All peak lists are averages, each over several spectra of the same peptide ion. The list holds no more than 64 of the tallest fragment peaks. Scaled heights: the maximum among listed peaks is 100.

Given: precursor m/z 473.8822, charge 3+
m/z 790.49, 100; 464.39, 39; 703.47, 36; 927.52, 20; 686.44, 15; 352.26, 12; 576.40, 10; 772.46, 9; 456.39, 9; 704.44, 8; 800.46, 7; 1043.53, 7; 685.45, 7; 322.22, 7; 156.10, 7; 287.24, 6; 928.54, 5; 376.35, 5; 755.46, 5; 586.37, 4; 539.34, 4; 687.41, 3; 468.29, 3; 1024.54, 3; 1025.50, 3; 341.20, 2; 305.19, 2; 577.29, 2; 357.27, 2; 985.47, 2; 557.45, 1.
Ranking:
1. MFVDHSQAEAER, 90%
Mods: none
Chemical formula: C59H90N18O21S
Monoisotopic mass: 1418.6249 Da
Ions assigned: y2-NH3 at 287.24, y6++ at 352.26, y3-H2O at 357.27, y8++ at 464.39, parent-H2O+++ at 468.29, y6-H2O at 685.45, y6-NH3 at 686.44, y6-NH3 isotope at 687.41, y6 at 703.47, y6 isotope at 704.44, y7-H2O at 772.46, y7 at 790.49, y8 at 927.52, y8 isotope at 928.54, y9-H2O at 1024.54

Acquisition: Taxon: Zea mays. The method of fragmentation was HCD. Fragment masses are of low resolution, good to about 0.5 m/z.